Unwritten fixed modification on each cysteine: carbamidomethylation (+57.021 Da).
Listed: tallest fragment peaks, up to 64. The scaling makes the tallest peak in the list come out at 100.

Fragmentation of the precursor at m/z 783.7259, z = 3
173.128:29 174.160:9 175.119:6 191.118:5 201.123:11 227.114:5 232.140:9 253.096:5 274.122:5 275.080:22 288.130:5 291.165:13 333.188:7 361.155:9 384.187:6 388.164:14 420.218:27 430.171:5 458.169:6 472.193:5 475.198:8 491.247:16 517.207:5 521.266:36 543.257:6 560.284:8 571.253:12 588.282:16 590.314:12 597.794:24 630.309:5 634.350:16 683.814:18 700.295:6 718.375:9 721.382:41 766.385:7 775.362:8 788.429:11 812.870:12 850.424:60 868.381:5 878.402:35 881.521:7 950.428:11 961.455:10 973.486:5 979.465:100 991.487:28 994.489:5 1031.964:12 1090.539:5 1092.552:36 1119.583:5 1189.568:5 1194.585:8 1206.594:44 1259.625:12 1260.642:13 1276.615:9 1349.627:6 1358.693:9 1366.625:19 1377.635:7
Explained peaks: y8 878.402, y9 991.487, y5 491.247, y3 291.165, b12 1259.625, y6 590.314, b7 788.429, b13 1358.693, y7 718.375, y12 1276.615, b12++ 630.309
Possible identities:
1. KTFPTVNPSTGEVICQVAEGSK (prob. 0.90)
Elemental formula: C101H165N27O35S
Probable second peptide in the scan: SLCNLEESITSTGR (2+, m/z 783.87): y1 175.119, b2 201.123, y2 232.140, y3 333.188, b3 361.155, y4 420.218, b4 475.198, y5 521.266, b5 588.282, y6 634.350, y7 721.382, y8 850.424, y9 979.465, y10 1092.552, y11 1206.594, y12 1366.625

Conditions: Sample: Cricetulus griseus. The study asks how lowering culture temperature changes the proteome of a monoclonal antibody-producing CHO-K1 cell line. Shake-flask cultures were grown at 37 °C, and after 48 h some flasks were shifted to 31 °C while the others stayed at 37 °C. Cells were sampled for label-free LC-MS/MS proteomics. Cleaved with trypsin. The instrument in this experiment was Orbitrap Eclipse; ions were fragmented by HCD.